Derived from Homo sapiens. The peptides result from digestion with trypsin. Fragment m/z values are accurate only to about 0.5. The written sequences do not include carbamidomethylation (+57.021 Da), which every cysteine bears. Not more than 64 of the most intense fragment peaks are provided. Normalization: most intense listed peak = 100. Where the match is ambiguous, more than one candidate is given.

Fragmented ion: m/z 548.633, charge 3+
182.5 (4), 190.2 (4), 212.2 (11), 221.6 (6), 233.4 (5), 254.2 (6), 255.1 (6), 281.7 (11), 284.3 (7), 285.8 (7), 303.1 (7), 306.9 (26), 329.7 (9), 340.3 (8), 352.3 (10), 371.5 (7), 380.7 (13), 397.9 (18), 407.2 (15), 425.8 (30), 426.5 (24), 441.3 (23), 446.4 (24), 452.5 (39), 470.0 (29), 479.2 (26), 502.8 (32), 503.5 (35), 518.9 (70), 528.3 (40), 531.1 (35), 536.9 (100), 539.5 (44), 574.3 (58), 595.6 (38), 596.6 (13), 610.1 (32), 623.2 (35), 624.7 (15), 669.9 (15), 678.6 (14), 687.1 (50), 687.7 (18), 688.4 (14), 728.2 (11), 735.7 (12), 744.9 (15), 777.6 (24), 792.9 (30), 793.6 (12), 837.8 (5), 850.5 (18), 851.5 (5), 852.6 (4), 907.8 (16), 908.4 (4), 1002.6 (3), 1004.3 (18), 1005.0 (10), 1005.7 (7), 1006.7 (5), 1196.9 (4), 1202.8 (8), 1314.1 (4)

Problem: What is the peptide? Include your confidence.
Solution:
  RRQQAPGPQQAPGPR (99%)

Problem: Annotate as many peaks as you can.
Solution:
254.2	y2-H2O
255.1	y2-NH3
397.9	b7++
407.2	b11+++
425.8	y8++
441.3	b3
446.4	b8++
479.2	y5-H2O
502.8	y10++
574.3	b10++
610.1	b11++
687.1	b13++
735.7	b14++
850.5	y8
851.5	y8 iso1
1002.6	b9-NH3

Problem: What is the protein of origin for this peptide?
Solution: Y-box-binding protein 2 (YBX2, Q9Y2T7), residues 328 to 342.

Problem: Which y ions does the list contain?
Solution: y8 and y10.

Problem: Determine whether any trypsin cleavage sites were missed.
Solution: 2 missed: after R1 and R2.

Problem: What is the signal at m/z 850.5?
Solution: Identity of m/z 850.5: y8 - the last 8 residues (PQQAPGPR), charge 1+.